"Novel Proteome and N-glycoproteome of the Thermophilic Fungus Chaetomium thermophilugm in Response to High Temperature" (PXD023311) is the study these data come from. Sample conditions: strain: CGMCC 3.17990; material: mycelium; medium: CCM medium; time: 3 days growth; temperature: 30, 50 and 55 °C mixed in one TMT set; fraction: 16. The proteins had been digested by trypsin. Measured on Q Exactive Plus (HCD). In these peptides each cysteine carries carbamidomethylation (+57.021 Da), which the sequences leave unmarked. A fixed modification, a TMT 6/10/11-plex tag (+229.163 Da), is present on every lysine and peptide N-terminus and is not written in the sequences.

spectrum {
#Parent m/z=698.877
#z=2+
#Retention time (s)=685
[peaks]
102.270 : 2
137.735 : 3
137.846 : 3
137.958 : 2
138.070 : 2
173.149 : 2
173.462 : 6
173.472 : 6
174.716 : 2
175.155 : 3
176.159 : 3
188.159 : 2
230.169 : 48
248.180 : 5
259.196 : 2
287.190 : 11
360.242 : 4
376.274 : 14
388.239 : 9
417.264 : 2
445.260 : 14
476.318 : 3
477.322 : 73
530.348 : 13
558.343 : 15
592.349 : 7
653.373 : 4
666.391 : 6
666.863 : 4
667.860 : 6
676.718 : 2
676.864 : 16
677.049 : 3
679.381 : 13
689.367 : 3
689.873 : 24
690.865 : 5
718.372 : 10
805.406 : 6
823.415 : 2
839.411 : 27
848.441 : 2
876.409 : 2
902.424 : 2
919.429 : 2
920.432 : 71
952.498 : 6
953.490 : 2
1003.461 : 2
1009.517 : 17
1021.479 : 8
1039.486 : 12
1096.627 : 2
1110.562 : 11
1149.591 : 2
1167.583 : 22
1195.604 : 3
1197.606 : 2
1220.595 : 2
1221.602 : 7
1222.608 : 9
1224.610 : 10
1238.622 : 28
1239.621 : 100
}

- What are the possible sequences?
  GTGICSDTK - very high

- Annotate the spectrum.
  230.169 whole tag; 259.196 a1; 287.190 b1; 360.242 a2; 376.274 y1; 388.239 b2; 417.264 a3; 445.260 b3; 477.322 y2; 530.348 a4; 558.343 b4; 592.349 y3; 679.381 y4; 689.873 parent-H2O++; 718.372 b5; 805.406 b6; 839.411 y5; 902.424 b7-H2O; 920.432 b7; 952.498 y6; 1003.461 b8-H2O; 1009.517 y7; 1021.479 b8; 1110.562 y8

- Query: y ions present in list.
  y1, y2, y3, y4, y5, y6, y7 and y8.

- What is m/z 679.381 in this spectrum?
  Ion y4 is the peak at m/z 679.381: the last 4 residues (SDTK), charge 1+.

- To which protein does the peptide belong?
  alpha-amylase (CTHT_0020660, G0S3D9, Chaetomium thermophilum), residues 493 to 501.